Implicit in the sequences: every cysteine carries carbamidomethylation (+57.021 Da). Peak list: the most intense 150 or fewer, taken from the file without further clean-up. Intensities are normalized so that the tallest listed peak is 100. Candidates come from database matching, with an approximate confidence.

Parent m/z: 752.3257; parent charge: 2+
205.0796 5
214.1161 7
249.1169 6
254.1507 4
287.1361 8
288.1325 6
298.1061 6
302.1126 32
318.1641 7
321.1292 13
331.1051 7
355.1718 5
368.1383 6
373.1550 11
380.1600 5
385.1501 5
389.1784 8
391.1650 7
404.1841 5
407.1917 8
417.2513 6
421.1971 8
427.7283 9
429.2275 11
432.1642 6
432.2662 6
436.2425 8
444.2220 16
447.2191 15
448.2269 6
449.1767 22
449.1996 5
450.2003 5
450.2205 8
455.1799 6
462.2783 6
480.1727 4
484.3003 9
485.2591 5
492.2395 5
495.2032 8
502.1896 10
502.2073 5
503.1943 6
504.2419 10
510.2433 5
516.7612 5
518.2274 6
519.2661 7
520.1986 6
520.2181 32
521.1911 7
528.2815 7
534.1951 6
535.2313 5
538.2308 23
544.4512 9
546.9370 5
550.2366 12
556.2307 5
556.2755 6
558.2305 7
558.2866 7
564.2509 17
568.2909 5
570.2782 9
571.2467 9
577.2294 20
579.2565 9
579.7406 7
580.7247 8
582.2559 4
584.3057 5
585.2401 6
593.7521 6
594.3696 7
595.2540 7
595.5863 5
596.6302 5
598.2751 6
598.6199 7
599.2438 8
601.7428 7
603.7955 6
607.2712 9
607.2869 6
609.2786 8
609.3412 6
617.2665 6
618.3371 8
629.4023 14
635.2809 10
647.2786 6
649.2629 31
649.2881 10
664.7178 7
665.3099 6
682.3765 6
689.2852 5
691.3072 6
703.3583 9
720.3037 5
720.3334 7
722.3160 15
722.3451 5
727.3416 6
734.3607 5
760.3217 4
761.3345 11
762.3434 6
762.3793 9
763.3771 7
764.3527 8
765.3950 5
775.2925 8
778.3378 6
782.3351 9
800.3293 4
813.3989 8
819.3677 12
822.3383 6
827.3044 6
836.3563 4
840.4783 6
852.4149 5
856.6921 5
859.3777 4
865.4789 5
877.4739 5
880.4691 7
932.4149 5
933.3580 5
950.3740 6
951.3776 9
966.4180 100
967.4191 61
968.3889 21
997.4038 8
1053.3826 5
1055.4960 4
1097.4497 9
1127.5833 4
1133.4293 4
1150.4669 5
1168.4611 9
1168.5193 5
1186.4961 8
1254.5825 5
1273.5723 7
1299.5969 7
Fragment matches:
205.0796  y2
318.1641  y3
782.3351  y7
966.4180  y9
538.2308  b5
635.2809  b6
722.3160  b7
968.3889  b9
1186.4961  b11
302.1126  b3-H2O
520.2181  b5-H2O
617.2665  b6-H2O
950.3740  b9-H2O
1097.4497  b10-H2O
1168.4611  b11-H2O
607.2869  a6
380.1600  internal-MTF
447.2191  internal-DFAL
649.2629  internal-PSMDFA
448.2269  internal-DFAL M+1
967.4191  y9 M+1
Assignment: SMTFAPSMDFALGE
ID confidence: probable
Theoretical neutral mass: 1502.6422 Da
Matched intensity: 31%
Bonds covered: 6 of 13
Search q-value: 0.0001
Protein: Isovaleryl-CoA dehydrogenase, mitochondrial (CCNA_02254, A0A0H3C9D3)
Position in protein: 2-15
Species: Caulobacter vibrioides
Residues whose order the peaks leave open: S1-A5, M8-D9, F10-A11, G13-E14

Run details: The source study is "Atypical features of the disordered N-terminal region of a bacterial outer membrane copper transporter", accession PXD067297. The sample was obtained from Caulobacter vibrioides NA1000. Conditions of this sample: strain: NA1000; medium: PYE. The digestion used trypsin. Which instrument? timsTOF Pro.